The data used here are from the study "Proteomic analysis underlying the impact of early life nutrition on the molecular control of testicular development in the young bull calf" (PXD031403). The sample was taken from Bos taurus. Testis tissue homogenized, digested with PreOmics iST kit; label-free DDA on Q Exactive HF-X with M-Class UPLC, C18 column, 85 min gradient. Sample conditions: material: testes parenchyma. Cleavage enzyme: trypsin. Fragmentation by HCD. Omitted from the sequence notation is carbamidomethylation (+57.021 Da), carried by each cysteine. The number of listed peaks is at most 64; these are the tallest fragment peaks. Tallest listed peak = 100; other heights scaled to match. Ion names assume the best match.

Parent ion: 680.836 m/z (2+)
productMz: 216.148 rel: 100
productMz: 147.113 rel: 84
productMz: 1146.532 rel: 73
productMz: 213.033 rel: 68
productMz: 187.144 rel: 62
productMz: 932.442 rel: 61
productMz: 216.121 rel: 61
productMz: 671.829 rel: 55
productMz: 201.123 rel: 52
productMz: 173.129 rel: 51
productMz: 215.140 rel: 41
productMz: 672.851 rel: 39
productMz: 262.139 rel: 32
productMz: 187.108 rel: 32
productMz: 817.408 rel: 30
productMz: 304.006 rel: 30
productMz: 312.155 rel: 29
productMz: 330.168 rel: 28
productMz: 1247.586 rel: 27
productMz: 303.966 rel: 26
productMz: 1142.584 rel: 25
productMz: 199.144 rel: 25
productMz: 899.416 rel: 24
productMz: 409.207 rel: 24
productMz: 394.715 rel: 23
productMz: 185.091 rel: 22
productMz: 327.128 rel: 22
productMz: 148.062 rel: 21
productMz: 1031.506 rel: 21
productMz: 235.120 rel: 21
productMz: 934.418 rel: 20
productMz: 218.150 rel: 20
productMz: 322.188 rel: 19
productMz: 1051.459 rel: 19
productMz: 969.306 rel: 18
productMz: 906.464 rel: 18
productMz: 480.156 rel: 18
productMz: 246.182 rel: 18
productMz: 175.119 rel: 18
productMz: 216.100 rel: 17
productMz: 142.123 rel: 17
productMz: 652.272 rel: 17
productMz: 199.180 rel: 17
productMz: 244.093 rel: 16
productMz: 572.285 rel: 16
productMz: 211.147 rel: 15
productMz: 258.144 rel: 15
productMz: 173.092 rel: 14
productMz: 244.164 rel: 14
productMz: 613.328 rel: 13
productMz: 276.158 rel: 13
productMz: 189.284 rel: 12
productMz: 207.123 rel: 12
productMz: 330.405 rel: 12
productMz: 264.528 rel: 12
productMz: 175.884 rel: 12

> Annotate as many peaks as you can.
y1+ +K 147.113 | y2+ +V 246.182 | y7+ 817.408 | y7++ 409.207 | y8+ +D 932.442 | y9+ +V 1031.506 | y10+ +D 1146.532 | y11+ +T 1247.586 | b2+ +IT 215.140 | b3+ +D 330.168 | b3-H2O+ 312.155 | a2+ 187.144 | precursor-H2O++ 671.829

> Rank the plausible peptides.
  ITDVDSGYYTVK - 99%